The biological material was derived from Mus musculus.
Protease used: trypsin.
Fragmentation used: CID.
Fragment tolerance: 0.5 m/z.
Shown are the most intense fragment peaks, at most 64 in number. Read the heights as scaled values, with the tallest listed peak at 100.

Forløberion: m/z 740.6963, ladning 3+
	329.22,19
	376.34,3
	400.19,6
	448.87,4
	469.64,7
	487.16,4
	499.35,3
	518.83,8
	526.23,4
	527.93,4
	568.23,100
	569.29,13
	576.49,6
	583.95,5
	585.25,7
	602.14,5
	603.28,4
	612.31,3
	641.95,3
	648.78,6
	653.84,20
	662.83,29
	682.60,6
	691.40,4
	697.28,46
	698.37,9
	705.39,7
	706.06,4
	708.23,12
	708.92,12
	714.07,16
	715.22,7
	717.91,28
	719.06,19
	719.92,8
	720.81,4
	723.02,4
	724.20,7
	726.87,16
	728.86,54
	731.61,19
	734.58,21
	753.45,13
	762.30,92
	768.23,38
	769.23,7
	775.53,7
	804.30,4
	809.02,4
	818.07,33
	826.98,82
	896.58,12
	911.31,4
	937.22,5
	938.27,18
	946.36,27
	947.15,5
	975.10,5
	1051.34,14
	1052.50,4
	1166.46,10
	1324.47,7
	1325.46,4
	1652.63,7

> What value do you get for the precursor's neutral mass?
The calculation (m/z − 1.00728) × 3 returns 2219.067 Da.

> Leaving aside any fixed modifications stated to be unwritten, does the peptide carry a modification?
Yes. To report: a TMT 6/10/11-plex tag on the N-terminus.

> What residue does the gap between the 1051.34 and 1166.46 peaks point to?
Observed 115.12, residue mass 115.03, matched to aspartate (D).

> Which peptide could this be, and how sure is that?
[+229.1629]-SGETNGYLDGTQAEPAAGPR [99%]

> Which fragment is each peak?
y3 +GPR at 329.22 | y4 +A at 400.19 | y6 +PA at 568.23 | y7 +E at 697.28 | y8 +A at 768.23 | y9 +Q at 896.58 | y9^2 at 448.87 | y10^2 +T at 499.35 | y11^2 +G at 527.93 | y12^2 +D at 585.25 | y13^2 +L at 641.95 | y16^2 +NGY at 809.02 | b7 at 938.27 | b8 +L at 1051.34 | b9 +D at 1166.46 | b10^2 +G at 612.31 | b11 +T at 1324.47 | b11^2 at 662.83 | b12^2 +Q at 726.87 | b13^2 +A at 762.30 | b14 +E at 1652.63 | b14^2 at 826.98 | b17^2 +PAA at 946.36 | b18^2 +G at 975.10 | y11-H2O^2 at 518.83 | b11-H2O^2 at 653.84 | b12-H2O^2 at 717.91 | b13-H2O^2 at 753.45 | b14-H2O^2 at 818.07 | precursor-H2O^3 at 734.58 | y6 M+1 at 569.29 | y7 M+1 at 698.37 | y8 M+1 at 769.23 | b8 M+1 at 1052.50 | b11 M+1 at 1325.46

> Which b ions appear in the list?
b7, b8, b9, b10, b11, b12, b13, b14, b17 and b18.

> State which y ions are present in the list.
y3, y4, y6, y7, y8, y9, y10, y11, y12, y13 and y16.

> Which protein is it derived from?
Neutral amino acid transporter A (Slc1a4, O35874), residues 4 to 23.

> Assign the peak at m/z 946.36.
The ion observed at m/z 946.36 is b17^2. It represents the first 17 residues (SGETNGYLDGTQAEPAA), charge 2+.